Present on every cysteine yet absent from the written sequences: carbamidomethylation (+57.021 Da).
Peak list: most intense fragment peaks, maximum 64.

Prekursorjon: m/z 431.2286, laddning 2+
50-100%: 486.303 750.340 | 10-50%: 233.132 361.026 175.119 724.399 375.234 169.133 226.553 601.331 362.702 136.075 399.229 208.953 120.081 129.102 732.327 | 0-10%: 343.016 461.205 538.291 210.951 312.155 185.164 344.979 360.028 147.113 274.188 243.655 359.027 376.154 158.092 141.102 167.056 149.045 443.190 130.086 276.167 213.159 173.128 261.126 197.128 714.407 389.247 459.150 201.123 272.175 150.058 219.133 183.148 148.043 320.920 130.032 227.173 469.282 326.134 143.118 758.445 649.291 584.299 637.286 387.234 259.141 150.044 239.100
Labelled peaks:
mz,ion
175.119,y1 +R
276.167,y2 +T
389.247,y3 +L
486.303,y4 +P
243.655,y4(2+)
601.331,y5 +D
714.407,y6 +I
261.126,b2 +M[+15.9949]I
376.154,b3 +D
158.092,y1-NH3
259.141,y2-NH3
469.282,y4-NH3
584.299,y5-NH3
197.128,b2-CH4SO
312.155,b3-CH4SO
233.132,a2
399.229,prec-CH4SO(2+)
Peptide call: M[+15.9949]IDPLTR
Chance of being right: 99%
Mods: oxidation on M1; Molecular formula: C36H64N10O12S; Mass error: +0.1 ppm; Explained intensity: 38%; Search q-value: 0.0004; Protein's organism: Fervidobacterium changbaicum; Neutral mass: 860.443 Da

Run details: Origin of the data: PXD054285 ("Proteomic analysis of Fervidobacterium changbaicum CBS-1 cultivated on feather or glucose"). Sample from Fervidobacterium changbaicum. Recorded for this sample: strain: CBS-1; genome: CP026721. The protein sample was treated with trypsin for digestion. Tandem mass spectra were obtained on Orbitrap Exploris 480.